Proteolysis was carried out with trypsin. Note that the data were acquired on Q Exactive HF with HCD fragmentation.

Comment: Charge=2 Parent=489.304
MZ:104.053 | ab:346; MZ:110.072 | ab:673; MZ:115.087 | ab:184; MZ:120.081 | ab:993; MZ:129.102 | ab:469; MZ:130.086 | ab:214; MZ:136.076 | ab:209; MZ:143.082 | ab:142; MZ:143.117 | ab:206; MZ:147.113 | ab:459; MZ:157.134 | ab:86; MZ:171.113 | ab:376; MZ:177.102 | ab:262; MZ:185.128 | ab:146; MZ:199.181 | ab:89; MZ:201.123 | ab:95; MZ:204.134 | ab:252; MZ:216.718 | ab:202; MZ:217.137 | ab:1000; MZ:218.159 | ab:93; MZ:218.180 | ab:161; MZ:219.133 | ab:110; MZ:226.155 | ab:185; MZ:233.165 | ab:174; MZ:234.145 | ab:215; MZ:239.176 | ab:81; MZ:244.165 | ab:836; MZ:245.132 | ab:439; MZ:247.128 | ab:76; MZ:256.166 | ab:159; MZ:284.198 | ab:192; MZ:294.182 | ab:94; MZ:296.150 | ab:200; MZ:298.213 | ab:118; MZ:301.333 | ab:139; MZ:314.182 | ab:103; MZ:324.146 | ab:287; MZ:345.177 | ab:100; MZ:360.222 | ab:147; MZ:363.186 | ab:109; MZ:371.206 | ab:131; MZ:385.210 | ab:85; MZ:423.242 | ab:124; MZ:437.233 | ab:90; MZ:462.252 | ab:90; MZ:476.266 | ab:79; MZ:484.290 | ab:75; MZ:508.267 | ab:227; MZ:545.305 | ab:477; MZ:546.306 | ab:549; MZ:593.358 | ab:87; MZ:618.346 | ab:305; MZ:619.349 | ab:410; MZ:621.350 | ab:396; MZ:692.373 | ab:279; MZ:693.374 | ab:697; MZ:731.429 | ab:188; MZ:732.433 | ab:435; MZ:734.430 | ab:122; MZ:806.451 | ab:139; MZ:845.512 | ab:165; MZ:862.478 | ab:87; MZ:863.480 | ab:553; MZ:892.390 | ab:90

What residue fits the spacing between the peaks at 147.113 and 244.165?
Observed difference: 97.052. Matching residue: proline (P). Residue mass: 97.053.

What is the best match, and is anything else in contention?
{"HWIALIPK": "strong"}

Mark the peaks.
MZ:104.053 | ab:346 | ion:n/a; MZ:110.072 | ab:673 | ion:immonium H; MZ:115.087 | ab:184 | ion:n/a; MZ:120.081 | ab:993 | ion:n/a; MZ:129.102 | ab:469 | ion:y1-H2O; MZ:130.086 | ab:214 | ion:y1-NH3; MZ:136.076 | ab:209 | ion:n/a; MZ:143.082 | ab:142 | ion:n/a; MZ:143.117 | ab:206 | ion:n/a; MZ:147.113 | ab:459 | ion:y1; MZ:157.134 | ab:86 | ion:n/a; MZ:171.113 | ab:376 | ion:n/a; MZ:177.102 | ab:262 | ion:n/a; MZ:185.128 | ab:146 | ion:n/a; MZ:199.181 | ab:89 | ion:n/a; MZ:201.123 | ab:95 | ion:n/a; MZ:204.134 | ab:252 | ion:n/a; MZ:216.718 | ab:202 | ion:n/a; MZ:217.137 | ab:1000 | ion:n/a; MZ:218.159 | ab:93 | ion:n/a; MZ:218.180 | ab:161 | ion:n/a; MZ:219.133 | ab:110 | ion:n/a; MZ:226.155 | ab:185 | ion:y2-H2O; MZ:233.165 | ab:174 | ion:n/a; MZ:234.145 | ab:215 | ion:n/a; MZ:239.176 | ab:81 | ion:n/a; MZ:244.165 | ab:836 | ion:y2; MZ:245.132 | ab:439 | ion:n/a; MZ:247.128 | ab:76 | ion:n/a; MZ:256.166 | ab:159 | ion:n/a; MZ:284.198 | ab:192 | ion:n/a; MZ:294.182 | ab:94 | ion:n/a; MZ:296.150 | ab:200 | ion:a2; MZ:298.213 | ab:118 | ion:IAL internal; MZ:301.333 | ab:139 | ion:n/a; MZ:314.182 | ab:103 | ion:n/a; MZ:324.146 | ab:287 | ion:b2; MZ:345.177 | ab:100 | ion:n/a; MZ:360.222 | ab:147 | ion:n/a; MZ:363.186 | ab:109 | ion:n/a; MZ:371.206 | ab:131 | ion:WIA internal; MZ:385.210 | ab:85 | ion:n/a; MZ:423.242 | ab:124 | ion:n/a; MZ:437.233 | ab:90 | ion:b3; MZ:462.252 | ab:90 | ion:n/a; MZ:476.266 | ab:79 | ion:n/a; MZ:484.290 | ab:75 | ion:WIAL internal; MZ:508.267 | ab:227 | ion:b4; MZ:545.305 | ab:477 | ion:n/a; MZ:546.306 | ab:549 | ion:n/a; MZ:593.358 | ab:87 | ion:a5; MZ:618.346 | ab:305 | ion:n/a; MZ:619.349 | ab:410 | ion:n/a; MZ:621.350 | ab:396 | ion:b5; MZ:692.373 | ab:279 | ion:n/a; MZ:693.374 | ab:697 | ion:n/a; MZ:731.429 | ab:188 | ion:n/a; MZ:732.433 | ab:435 | ion:n/a; MZ:734.430 | ab:122 | ion:b6; MZ:806.451 | ab:139 | ion:n/a; MZ:845.512 | ab:165 | ion:n/a; MZ:862.478 | ab:87 | ion:n/a; MZ:863.480 | ab:553 | ion:n/a; MZ:892.390 | ab:90 | ion:n/a